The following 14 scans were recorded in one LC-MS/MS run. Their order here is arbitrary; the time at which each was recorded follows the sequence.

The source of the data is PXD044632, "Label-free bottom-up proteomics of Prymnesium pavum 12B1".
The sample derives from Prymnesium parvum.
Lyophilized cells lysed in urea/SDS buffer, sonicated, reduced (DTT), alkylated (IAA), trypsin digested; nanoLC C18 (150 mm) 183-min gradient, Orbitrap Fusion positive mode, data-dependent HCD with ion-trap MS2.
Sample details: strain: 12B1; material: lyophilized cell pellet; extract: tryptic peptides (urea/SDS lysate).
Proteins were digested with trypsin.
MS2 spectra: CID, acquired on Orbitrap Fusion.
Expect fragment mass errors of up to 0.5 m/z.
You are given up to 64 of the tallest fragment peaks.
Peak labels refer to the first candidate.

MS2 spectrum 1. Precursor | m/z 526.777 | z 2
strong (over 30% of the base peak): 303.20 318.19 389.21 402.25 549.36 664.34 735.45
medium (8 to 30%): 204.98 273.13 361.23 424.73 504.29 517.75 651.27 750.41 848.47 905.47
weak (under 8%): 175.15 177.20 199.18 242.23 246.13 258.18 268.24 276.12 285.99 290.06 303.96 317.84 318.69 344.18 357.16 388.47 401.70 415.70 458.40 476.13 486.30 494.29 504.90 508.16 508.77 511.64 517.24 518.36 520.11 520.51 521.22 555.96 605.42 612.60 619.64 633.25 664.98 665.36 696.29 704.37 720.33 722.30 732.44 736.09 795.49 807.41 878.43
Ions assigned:
175.15	y_1
177.20	a_2
204.98	b_2
246.13	y_2
303.20	y_3
318.19	b_3
361.23	a_4
389.21	b_4
402.25	y_4
424.73	y_8^2
486.30	b_5-H2O
504.29	b_5
517.75	parent-H2O^2
549.36	y_5
633.25	b_6-H2O
651.27	b_6
664.34	y_6
732.44	b_7-H2O
735.45	y_7
750.41	b_7
807.41	b_8
848.47	y_8
878.43	b_9
905.47	y_9
Peptide call: FGLADFVGAR
ID confidence: 99%
Alternatives: none found
Elution time: 100.1 minutes

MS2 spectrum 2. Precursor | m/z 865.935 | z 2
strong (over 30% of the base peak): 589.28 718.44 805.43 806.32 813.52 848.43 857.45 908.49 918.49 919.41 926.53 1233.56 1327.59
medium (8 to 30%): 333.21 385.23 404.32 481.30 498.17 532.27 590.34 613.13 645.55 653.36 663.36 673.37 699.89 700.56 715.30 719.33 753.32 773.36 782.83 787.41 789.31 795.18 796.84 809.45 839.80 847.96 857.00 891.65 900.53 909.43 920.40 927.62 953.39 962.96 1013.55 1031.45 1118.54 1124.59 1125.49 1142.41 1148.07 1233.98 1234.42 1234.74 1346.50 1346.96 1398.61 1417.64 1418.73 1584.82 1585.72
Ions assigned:
333.21	y_2
385.23	b_4
404.32	y_3
481.30	b_5-NH3
498.17	b_5
532.27	y_5
589.28	y_6
613.13	b_6
718.44	y_7
719.33	y_7 M+1
773.36	y_15^2
787.41	y_8-H2O
805.43	y_8
806.32	y_8 M+1
813.52	b_8
857.00	parent-H2O^2
900.53	y_9-H2O
908.49	b_9-H2O
909.43	b_9-H2O M+1
918.49	y_9
919.41	y_9 M+1
926.53	b_9
927.62	b_9 M+1
1013.55	b_10
1031.45	y_10
1118.54	y_11
1124.59	b_11-H2O
1125.49	b_11-NH3
1142.41	b_11
1233.56	y_12
1327.59	b_14
1346.96	y_13
1398.61	b_15
1417.64	y_14
1584.82	b_16
1585.72	b_16 M+1
Peptide call: GQQAIDSLLSEGGAAWK
ID confidence: 99%
Alternatives: none found
Elution time: 101.8 minutes

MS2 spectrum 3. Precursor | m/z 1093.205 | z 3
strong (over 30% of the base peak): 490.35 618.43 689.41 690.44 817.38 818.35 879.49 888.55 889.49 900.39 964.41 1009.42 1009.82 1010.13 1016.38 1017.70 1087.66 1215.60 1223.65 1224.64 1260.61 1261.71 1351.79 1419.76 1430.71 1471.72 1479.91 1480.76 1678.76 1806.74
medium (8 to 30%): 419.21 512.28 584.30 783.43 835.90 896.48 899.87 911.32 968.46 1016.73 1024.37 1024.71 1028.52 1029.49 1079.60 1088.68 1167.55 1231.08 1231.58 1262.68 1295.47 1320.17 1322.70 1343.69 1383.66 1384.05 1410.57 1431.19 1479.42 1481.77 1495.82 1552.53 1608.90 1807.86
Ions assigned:
419.21	y_3
490.35	y_4
512.28	b_5
618.43	y_5
689.41	y_6
690.44	y_6 M+1
817.38	y_7
818.35	y_7 M+1
835.90	y_15^2
879.49	b_8-NH3
888.55	y_8
889.49	y_8 M+1
896.48	b_8
900.39	y_16^2
964.41	y_17^2
968.46	b_17^2
1016.38	y_9
1024.71	b_9
1087.66	y_10
1088.68	y_10 M+1
1215.60	y_11
1223.65	b_11
1224.64	b_11 M+1
1231.58	b_22^2
1295.47	b_23^2
1343.69	y_12
1351.79	b_12
1383.66	y_24^2
1471.72	y_13
1479.91	b_13
1495.82	b_27^2
1552.53	b_28^2
1678.76	b_15
Peptide call: QAQLAQQQQAQQQQAQQQQAQAQAQAMLR
ID confidence: 98%
Alternatives: none found
Elution time: 75.9 minutes

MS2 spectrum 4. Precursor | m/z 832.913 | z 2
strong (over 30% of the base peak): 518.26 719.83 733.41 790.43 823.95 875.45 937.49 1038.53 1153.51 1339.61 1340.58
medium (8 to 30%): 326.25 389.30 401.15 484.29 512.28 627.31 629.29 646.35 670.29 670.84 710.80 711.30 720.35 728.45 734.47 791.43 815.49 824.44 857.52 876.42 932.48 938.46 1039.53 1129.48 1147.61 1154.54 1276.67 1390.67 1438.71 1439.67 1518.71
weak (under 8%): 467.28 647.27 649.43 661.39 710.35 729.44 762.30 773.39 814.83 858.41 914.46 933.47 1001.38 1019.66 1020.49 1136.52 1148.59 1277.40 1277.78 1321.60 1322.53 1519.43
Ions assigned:
326.25	b_3
389.30	y_3
484.29	a_4
512.28	b_4
518.26	y_4
627.31	b_5
629.29	y_5-NH3
646.35	y_5
647.27	y_5 M+1
661.39	y_11-H2O^2
670.29	y_11^2
710.35	b_6-H2O
719.83	y_12^2
728.45	b_6
729.44	b_6 M+1
733.41	y_6
734.47	y_6 M+1
773.39	y_7-NH3
790.43	y_7
791.43	y_7 M+1
823.95	parent-H2O^2
857.52	b_7-H2O
858.41	b_7-H2O M+1
875.45	b_7
876.42	b_7 M+1
914.46	b_8-H2O
932.48	b_8
933.47	b_8 M+1
937.49	y_8
938.46	y_8 M+1
1019.66	b_9
1038.53	y_9
1039.53	y_9 M+1
1136.52	y_10-NH3
1147.61	b_10
1148.59	b_10 M+1
1153.51	y_10
1154.54	y_10 M+1
1276.67	b_11
1321.60	y_11-H2O
1322.53	y_11-NH3
1339.61	y_11
1340.58	y_11 M+1
1390.67	b_12
1438.71	y_12
1439.67	y_12 M+1
1518.71	b_13
Peptide call: IIVWDTFGSQENQK
ID confidence: 99%
Alternatives: none found
Elution time: 90.9 minutes

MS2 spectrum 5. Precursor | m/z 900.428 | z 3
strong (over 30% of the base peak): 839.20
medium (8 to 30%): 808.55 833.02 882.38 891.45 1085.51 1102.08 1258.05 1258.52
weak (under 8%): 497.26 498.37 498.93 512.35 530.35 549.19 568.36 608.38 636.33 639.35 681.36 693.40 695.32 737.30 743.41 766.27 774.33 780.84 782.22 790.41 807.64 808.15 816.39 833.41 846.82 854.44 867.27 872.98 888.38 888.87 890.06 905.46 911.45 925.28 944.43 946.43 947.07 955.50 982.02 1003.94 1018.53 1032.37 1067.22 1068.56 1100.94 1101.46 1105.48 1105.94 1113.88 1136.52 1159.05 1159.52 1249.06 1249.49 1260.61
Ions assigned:
530.35	b_5
549.19	y_5
636.33	y_6
693.40	b_6
737.30	y_7
808.55	y_8 or b_7
839.20	y_15^2 or y_23^3
955.50	y_9
1068.56	y_10
1085.51	y_20^2
1136.52	b_11
1258.05	y_23^2
Peptide call: ALPTFYDASGLHTEQLFATSEDGTK
ID confidence: 99%
Alternatives: none found
Elution time: 104.3 minutes

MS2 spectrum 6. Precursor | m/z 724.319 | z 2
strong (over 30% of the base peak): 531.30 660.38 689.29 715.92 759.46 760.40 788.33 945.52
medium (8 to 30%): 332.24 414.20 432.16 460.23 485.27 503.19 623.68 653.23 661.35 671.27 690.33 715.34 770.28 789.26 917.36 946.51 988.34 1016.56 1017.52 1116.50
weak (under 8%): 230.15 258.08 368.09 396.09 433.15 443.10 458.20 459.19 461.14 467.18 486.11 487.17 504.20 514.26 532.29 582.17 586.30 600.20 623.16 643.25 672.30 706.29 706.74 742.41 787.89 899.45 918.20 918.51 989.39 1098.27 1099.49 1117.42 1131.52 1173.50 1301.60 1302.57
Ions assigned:
258.08	y_2-NH3
332.24	y_3
414.20	b_5-H2O
432.16	b_5
433.15	b_5 M+1
460.23	y_4
461.14	y_4 M+1
485.27	b_6-H2O
486.11	b_6-H2O M+1
503.19	b_6
504.20	b_6 M+1
514.26	y_5-NH3
531.30	y_5
532.29	y_5 M+1
623.68	y_12^2
643.25	y_6-NH3
660.38	y_6
661.35	y_6 M+1
671.27	b_7-H2O
672.30	b_7-H2O M+1
689.29	b_7
690.33	b_7 M+1
715.34	parent-H2O^2
742.41	y_7-NH3
759.46	y_7
760.40	y_7 M+1
770.28	b_8-H2O
788.33	b_8
789.26	b_8 M+1
899.45	b_9-H2O
917.36	b_9
918.20	b_9 M+1
945.52	y_8
946.51	y_8 M+1
988.34	b_10
989.39	b_10 M+1
1016.56	y_9
1017.52	y_9 M+1
1099.49	b_11-NH3
1116.50	b_11
1117.42	b_11 M+1
1131.52	y_10
1173.50	b_12
1301.60	b_13
1302.57	b_13 M+1
Peptide call: SDGGDAWVEAQGQK
ID confidence: 99%
Alternatives: none found
Elution time: 49.9 minutes

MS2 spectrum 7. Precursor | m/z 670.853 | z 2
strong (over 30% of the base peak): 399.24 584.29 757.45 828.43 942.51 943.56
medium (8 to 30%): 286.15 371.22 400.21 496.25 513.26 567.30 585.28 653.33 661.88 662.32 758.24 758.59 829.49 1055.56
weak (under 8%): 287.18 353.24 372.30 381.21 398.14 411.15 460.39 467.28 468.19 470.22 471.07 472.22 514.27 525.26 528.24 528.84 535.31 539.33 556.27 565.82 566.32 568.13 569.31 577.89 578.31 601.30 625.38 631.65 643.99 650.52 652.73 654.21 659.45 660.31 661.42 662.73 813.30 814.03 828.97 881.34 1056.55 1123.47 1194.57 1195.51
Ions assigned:
286.15	b_3
371.22	a_4
381.21	b_4-H2O
399.24	b_4
400.21	b_4 M+1
460.39	y_4
496.25	b_5-NH3
513.26	b_5
514.27	b_5 M+1
556.27	a_6
566.32	b_6-H2O
567.30	b_6-NH3
568.13	b_6-NH3 M+1
577.89	y_11^2
584.29	b_6
585.28	b_6 M+1
653.33	a_7
661.88	parent-H2O^2
757.45	y_7
828.43	y_8
881.34	b_9
942.51	y_9
943.56	y_9 M+1
1055.56	y_10
1056.55	y_10 M+1
1123.47	b_11
1194.57	b_12
Peptide call: ADVINAPAEELAK
ID confidence: 99%
Alternatives: none found
Elution time: 66.8 minutes

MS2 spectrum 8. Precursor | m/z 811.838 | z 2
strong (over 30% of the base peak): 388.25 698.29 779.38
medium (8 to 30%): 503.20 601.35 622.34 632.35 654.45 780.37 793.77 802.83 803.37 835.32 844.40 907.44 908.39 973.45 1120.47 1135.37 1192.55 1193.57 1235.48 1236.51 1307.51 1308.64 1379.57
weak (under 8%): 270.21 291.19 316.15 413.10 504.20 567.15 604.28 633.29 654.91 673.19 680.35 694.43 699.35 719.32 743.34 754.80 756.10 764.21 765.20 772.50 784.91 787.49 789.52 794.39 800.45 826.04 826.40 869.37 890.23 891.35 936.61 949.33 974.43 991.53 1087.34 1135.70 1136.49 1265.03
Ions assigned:
291.19	y_3
316.15	b_2
388.25	y_4
413.10	b_3-H2O
503.20	y_5
504.20	y_5 M+1
567.15	b_5-H2O
632.35	y_6
633.29	y_6 M+1
654.45	y_12^2
698.29	b_6-H2O
699.35	b_6-H2O M+1
779.38	y_7
780.37	y_7 M+1
802.83	parent-H2O^2
826.40	b_7-H2O
844.40	b_7
907.44	y_8
908.39	y_8 M+1
973.45	b_8-H2O
991.53	b_8
1120.47	b_9
1192.55	y_11
1193.57	y_11 M+1
1235.48	b_10
1236.51	b_10 M+1
1307.51	y_12
1308.64	y_12 M+1
Peptide call: EWDGPMQFEDPSGK
ID confidence: 99%
Alternatives: none found
Elution time: 87.2 minutes

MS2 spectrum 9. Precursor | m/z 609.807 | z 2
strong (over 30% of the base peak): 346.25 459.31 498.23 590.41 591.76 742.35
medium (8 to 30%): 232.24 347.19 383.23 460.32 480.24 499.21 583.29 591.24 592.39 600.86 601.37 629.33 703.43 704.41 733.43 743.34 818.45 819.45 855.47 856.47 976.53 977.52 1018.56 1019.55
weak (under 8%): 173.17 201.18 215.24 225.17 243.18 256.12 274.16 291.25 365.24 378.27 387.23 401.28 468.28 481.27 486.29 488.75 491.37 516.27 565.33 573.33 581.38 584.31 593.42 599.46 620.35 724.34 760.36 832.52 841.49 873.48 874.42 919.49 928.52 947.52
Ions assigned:
225.17	b_2-H2O
232.24	y_2
243.18	b_2
346.25	y_3
383.23	b_4-H2O
401.28	b_4
459.31	y_4
488.75	y_9^2
498.23	b_5-H2O
499.21	b_5-H2O M+1
516.27	b_5
573.33	y_5-NH3
590.41	y_5
591.24	y_5 M+1
600.86	parent-H2O^2
629.33	b_6
703.43	y_6
704.41	y_6 M+1
742.35	b_7-H2O
743.34	b_7-H2O M+1
760.36	b_7
818.45	y_7
819.45	y_7 M+1
855.47	b_8-H2O
856.47	b_8-H2O M+1
873.48	b_8
874.42	b_8 M+1
919.49	y_8
976.53	y_9
977.52	y_9 M+1
Peptide call: ELGTDIMINGR
ID confidence: 99%
Alternatives: none found
Elution time: 72.9 minutes

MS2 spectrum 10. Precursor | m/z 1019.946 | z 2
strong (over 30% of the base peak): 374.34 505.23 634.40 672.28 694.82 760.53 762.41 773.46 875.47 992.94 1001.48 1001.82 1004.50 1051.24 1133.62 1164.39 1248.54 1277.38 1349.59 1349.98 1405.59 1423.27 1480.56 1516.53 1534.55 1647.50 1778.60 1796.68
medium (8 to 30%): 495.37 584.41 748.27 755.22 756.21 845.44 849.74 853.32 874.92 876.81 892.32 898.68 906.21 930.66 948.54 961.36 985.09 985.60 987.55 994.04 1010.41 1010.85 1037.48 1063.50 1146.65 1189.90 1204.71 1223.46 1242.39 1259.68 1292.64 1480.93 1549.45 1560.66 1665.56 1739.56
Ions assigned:
374.34	y_3
505.23	y_4
634.40	y_5
672.28	b_6-H2O
762.41	y_6
875.47	y_7
906.21	b_8
987.55	y_8-NH3
1004.50	y_8
1010.85	parent-H2O^2
1133.62	y_9
1164.39	b_10
1248.54	y_10
1277.38	b_11
1349.59	y_11
1405.59	b_12
1534.55	b_13
1665.56	b_14
1778.60	b_15
1796.68	y_15
Peptide call: ELGENM[Oxidation]TDEELQEMINK
ID confidence: 99%
Alternatives: none found
Elution time: 97.1 minutes

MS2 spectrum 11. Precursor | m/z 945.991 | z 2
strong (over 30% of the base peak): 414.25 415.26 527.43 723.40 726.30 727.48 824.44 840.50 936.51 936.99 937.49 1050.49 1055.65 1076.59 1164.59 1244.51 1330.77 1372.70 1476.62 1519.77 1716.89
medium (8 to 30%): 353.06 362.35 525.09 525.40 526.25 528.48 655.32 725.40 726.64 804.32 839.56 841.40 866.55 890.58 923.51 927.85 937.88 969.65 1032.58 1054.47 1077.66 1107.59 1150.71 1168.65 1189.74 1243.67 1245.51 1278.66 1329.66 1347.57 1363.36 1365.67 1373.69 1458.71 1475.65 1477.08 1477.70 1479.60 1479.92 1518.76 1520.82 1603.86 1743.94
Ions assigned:
526.25	b_6
723.40	y_6
727.48	b_8
804.32	y_16^2
824.44	y_7
936.99	parent-H2O^2
1032.58	y_9-H2O
1050.49	y_9
1107.59	y_10
1150.71	b_13-H2O
1164.59	y_11
1168.65	b_13
1278.66	y_12
1365.67	y_13
1716.89	b_18
Peptide call: LAVQGGSNGGLLTGNMFVR
ID confidence: 99%
Alternatives: none found
Elution time: 97.8 minutes

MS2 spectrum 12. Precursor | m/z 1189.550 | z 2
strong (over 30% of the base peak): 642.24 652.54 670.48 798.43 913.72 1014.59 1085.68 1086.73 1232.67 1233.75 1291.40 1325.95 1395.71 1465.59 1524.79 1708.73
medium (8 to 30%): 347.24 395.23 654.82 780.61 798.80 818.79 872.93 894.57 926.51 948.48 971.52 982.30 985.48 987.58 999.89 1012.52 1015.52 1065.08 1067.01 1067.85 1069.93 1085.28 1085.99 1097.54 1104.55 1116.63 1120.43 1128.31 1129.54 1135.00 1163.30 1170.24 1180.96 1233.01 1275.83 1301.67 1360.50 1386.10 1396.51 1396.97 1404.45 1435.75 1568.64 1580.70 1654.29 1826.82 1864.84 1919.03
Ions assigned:
347.24	y_3
670.48	y_6
798.43	y_7
913.72	y_8 or y_16^2
971.52	y_17^2
1014.59	y_9
1015.52	y_9 M+1
1085.68	y_10
1116.63	b_20^2
1232.67	y_11
1395.71	y_12
1465.59	b_13
1524.79	y_13
1580.70	b_14
1708.73	b_15
1826.82	y_16
Peptide call: SYGEDSSQEYFATDKPLLAEK
ID confidence: 99%
Alternatives: none found
Elution time: 81.1 minutes

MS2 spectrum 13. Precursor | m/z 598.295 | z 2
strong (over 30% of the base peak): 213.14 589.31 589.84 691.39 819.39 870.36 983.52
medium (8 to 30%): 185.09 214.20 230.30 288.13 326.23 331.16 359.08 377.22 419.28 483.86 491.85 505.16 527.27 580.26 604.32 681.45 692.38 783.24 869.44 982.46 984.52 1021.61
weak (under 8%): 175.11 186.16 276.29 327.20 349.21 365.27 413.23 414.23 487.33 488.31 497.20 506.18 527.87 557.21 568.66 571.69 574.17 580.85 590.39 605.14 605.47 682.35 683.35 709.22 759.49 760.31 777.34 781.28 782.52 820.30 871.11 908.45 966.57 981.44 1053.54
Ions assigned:
175.11	y_1
230.30	b_3
288.13	y_2
349.21	a_4
359.08	b_4-H2O
377.22	b_4
419.28	y_3
483.86	y_8^2
487.33	b_5-H2O
505.16	b_5
506.18	b_5 M+1
527.27	y_9^2
589.31	parent-H2O^2
604.32	y_5
605.14	y_5 M+1
691.39	y_6
692.38	y_6 M+1
759.49	b_8-H2O
760.31	b_8-NH3
777.34	b_8
819.39	y_7
820.30	y_7 M+1
908.45	b_9
966.57	y_8
1021.61	b_10
1053.54	y_9
Peptide call: AASFQSGQMLR
ID confidence: 99%
Alternatives: none found
Elution time: 54.3 minutes

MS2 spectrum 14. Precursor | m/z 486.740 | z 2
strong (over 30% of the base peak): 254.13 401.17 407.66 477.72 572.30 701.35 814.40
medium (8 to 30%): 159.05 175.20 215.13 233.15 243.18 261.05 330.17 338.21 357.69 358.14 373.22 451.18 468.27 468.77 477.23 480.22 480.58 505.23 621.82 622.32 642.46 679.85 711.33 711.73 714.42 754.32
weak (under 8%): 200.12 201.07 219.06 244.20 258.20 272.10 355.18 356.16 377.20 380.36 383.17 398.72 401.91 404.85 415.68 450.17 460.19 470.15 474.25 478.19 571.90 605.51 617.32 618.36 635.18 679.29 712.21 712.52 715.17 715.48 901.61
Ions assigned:
159.05	b_2
175.20	y_1
254.13	b_3-H2O
272.10	b_3
338.21	y_2
373.22	a_4
383.17	b_4-H2O
401.17	b_4
407.66	y_6^2
451.18	y_7^2
468.27	y_3-NH3
470.15	b_5-H2O
477.72	parent-H2O^2
572.30	y_4
617.32	b_6-H2O
635.18	b_6
701.35	y_5
814.40	y_6
Peptide call: ASLESFYR
ID confidence: 99%
Alternatives: none found
Elution time: 68.6 minutes